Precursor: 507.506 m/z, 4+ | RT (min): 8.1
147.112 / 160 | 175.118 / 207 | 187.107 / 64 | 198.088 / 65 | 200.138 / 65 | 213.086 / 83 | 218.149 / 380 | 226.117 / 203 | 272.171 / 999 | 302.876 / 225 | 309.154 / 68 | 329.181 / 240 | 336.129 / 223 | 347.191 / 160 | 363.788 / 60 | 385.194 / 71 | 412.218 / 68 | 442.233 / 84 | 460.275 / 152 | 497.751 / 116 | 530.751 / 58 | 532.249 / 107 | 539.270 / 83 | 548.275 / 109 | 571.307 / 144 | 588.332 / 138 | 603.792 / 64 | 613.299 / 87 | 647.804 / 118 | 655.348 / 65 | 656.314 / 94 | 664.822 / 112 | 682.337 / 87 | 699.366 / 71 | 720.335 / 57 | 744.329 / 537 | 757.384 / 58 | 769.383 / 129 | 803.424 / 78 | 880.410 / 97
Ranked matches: {"KGPENKDPQTESQQLEAK": "99%"}
Mods: none; Intensity explained: 46%; Cleavages seen: 11 of 17; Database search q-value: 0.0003; Source protein: BAG family molecular chaperone regulator 3 (Bag3, Q9JLV1); Species: Mus musculus; Residues whose order the peaks leave open: K1-E4, N5-D7, P8-Q9
Labelled peaks:
218.149: y2
329.181: y3-18
226.117: int. PQ
347.191: y3
147.112: y1
460.275: y4
571.307: y5-17
588.332: y5
769.383: b7
647.804: b12-17^2+
497.751: b9^2+
548.275: b10^2+
656.314: b12^2+
213.086: int. DP
539.270: y14^3+
803.424: y7
385.194: b7^2+
699.366: y6-17
412.218: b4
200.138: y2-18
603.792: b11-18^2+
720.335: b13^2+

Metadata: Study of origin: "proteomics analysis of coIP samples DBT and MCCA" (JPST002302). Derived from Mus musculus. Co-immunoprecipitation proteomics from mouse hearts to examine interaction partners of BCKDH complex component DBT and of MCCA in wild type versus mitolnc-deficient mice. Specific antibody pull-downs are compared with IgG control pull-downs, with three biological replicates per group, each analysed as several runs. Peptides were generated by digestion with trypsin. Spectra were recorded on Q Exactive using HCD fragmentation.